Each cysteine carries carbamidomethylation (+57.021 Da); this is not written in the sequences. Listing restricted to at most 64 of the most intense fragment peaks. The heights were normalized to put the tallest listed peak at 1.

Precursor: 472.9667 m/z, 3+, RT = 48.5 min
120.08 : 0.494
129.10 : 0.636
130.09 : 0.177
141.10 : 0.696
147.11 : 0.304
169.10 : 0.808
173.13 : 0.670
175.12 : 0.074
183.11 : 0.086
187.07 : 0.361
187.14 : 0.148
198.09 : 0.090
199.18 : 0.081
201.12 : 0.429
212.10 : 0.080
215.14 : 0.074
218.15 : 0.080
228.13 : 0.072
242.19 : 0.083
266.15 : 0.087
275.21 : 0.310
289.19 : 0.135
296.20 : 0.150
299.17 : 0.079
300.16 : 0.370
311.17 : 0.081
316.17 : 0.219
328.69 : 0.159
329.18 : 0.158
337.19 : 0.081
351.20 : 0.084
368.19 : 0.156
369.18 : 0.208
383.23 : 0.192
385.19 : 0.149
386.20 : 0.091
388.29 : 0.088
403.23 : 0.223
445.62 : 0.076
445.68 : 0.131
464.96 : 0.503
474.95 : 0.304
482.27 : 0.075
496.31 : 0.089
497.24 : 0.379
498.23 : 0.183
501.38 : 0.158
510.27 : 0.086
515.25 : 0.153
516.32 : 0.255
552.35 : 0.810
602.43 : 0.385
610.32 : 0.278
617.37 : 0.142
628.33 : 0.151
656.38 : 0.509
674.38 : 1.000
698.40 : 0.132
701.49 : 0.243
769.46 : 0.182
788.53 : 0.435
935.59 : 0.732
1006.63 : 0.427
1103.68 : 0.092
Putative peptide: ISIPAFSVTLIKK
Reliability: 99%
Not ruled out: none
PTMs: none
Matched intensity: 43%
Observed mass: 1415.878 Da
Order taken from the database: I1-S2
Ion assignments:
mz,ion
147.11,y1
275.21,y2
388.29,y3
501.38,y4
602.43,y5
701.49,y6
788.53,y7
935.59,y8
1006.63,y9
1103.68,y10
552.35,y10^2
201.12,b2
129.10,y1-H2O
130.09,y1-NH3
183.11,b2-H2O
296.20,b3-H2O
698.40,b7-H2O
173.13,a2
316.17,int. PAF
120.08,immonium F

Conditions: The sample material stems from Homo sapiens. Protease for the digest: trypsin. The experiment used HCD for fragmentation.